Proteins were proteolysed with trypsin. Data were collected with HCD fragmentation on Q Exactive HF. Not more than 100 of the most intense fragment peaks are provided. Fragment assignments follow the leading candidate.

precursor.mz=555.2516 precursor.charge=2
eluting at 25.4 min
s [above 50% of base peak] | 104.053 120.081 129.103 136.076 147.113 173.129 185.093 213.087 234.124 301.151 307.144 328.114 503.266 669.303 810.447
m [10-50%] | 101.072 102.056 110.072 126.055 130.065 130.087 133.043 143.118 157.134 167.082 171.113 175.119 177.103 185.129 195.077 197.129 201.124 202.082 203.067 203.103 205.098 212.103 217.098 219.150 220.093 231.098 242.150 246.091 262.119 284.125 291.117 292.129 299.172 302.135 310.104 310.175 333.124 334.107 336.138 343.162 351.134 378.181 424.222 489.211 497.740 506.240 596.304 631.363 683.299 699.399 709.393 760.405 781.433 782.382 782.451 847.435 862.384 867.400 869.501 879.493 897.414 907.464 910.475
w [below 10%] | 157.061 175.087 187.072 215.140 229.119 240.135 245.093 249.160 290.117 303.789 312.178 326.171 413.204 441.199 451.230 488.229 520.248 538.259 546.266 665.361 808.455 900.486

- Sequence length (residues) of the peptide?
  Peptide length = 9 residues.

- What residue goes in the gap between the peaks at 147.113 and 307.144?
  Taking the difference yields 160.031, in agreement with cysteine (C) with carbamidomethylation, residue mass 160.031.

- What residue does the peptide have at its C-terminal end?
  Lysine, symbol K.

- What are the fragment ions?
  y1 +K at 147.113; y2 +C[Carbamidomethyl] at 307.144; y3 +A at 378.181; y4 +Q at 506.240; y5 +Y at 669.303; y6 +L at 782.382; y7 +D at 897.414; y8++ +P at 497.740; b2 +DP at 213.087; b3 +D at 328.114; b4 +L at 441.199; y1-H2O at 129.103; y1-NH3 at 130.087; y2-NH3 at 290.117; y4-H2O at 488.229; y4-NH3 at 489.211; b2-H2O at 195.077; b3-H2O at 310.104; a2 at 185.093; a4 at 413.204; int(PDL) at 326.171; Imm-Q at 101.072; Imm-C(cam) at 133.043; Imm-Y at 136.076

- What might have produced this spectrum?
  DPDLYQAC[Carbamidomethyl]K
Estimated confidence: 99%

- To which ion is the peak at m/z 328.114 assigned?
  What appears at m/z 328.114 is b3, namely the first 3 residues (DPD), charge 1+.

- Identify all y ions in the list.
  y1, y2, y3, y4, y5, y6, y7 and y8.

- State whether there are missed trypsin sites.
  None.

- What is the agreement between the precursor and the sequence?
  Referenced to the computed m/z of 555.2502, the error is +2.5 ppm.